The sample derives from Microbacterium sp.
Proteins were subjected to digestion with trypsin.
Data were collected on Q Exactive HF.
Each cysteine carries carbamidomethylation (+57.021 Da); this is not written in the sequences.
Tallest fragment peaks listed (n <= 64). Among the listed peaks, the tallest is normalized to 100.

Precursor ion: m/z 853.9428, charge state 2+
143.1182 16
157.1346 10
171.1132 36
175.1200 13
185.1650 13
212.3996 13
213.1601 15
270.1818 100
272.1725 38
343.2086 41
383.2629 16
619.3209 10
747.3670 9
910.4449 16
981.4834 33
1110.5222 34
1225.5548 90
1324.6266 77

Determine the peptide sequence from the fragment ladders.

A neutral mass of 1705.871 Da follows from the precursor at m/z 853.9428 with charge 2+.

y series, reading in from the C-terminus, initial value water plus a proton (19.018):
y1 175.1200: +156.1022 = R
y2 272.1725: +97.0525 = P
y3 343.2086: +71.0361 = A
y5 619.3209: +276.1123 = maybe E + F; order not shown
y7 910.4449: +291.1240 = maybe Q + Y; order not shown
y8 981.4834: +71.0385 = A
y9 1110.5222: +129.0388 = E
y10 1225.5548: +115.0326 = D
y11 1324.6266: +99.0718 = V
Step from the last y ion to MH+: 382.25 = a gap of unknown composition

b ions read from the N-terminal end; the starting point is a proton (1.007):
b2 171.1132: +170.1059 = maybe A + V, or G + L/I; order not shown
b3 270.1818: +99.0686 = V
b4 383.2629: +113.0811 = L/I

Putting the steps together: <170.1059>VLVDEA<291.1240><276.1123>APR. This is not a full sequence. Mass does not tell L from I, so L stands for either.

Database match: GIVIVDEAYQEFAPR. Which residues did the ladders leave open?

170.1059: GI, 170.106 by calculation
291.1240: YQ, 291.122 by calculation
276.1123: EF, 276.111 by calculation
Peptide mass: 1705.868 Da (calculated).

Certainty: 99%
Annotated peaks: 175.1200: y1+ +R | 272.1725: y2+ +P | 343.2086: y3+ +A | 619.3209: y5+ +EF | 910.4449: y7+ +YQ | 981.4834: y8+ +A | 1110.5222: y9+ +E | 1225.5548: y10+ +D | 1324.6266: y11+ +V | 171.1132: b2+ +GI | 270.1818: b3+ +V | 383.2629: b4+ +I | 143.1182: a2+ | 185.1650: internal-IV-CO | 213.1601: internal-IV